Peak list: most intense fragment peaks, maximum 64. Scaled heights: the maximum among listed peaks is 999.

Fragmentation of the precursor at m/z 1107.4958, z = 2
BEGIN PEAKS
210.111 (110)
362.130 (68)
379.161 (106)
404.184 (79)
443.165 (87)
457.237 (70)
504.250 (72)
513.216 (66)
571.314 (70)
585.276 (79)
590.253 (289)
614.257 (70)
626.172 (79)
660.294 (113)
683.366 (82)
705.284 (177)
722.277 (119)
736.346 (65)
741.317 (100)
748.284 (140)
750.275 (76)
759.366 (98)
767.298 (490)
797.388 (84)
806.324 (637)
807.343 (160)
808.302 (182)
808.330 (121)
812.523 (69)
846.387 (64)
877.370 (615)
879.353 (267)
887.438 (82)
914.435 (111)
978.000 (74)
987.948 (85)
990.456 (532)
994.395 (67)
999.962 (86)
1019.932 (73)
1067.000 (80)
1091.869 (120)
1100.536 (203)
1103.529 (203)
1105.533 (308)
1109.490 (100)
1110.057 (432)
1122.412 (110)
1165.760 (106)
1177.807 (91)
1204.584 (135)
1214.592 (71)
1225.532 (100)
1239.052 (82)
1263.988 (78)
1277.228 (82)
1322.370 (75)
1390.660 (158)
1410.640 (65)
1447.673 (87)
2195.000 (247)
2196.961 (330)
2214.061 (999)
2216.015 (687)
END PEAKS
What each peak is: 362.130 -> b3-18, 404.184 -> y4, 590.253 -> y6, 705.284 -> y7, 750.275 -> b6-17, 767.298 -> b6, 806.324 -> y8, 877.370 -> y9, 990.456 -> y10, 1103.529 -> y11, 1204.584 -> y12, 1390.660 -> y13, 1447.673 -> y14
Best hit: DTYC(cam)NLGWTLLATDADGDGR
Probability: 0.99
Close rivals: none close
Modified residues: carbamidomethylation on C4; Formula: C93H140N26O35S; Mass error: +3.4 ppm; Cleavages seen: 10 of 19; Measured neutral mass: 2212.977 Da; Order taken from the database: D1-L6, A15-D16, G17-R20

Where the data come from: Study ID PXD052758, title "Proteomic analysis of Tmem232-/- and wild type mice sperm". Taxonomy: Mus musculus. Sample conditions: material: sperm from caudal epididymis; time: 8 weeks old; multiplexed genotypes: Tmem232 knockout and wild type. The peptides result from digestion with trypsin. Note that the instrument was timsTOF Pro. Processing: isotope clusters collapsed and converted to charge 1; other peaks left as measured.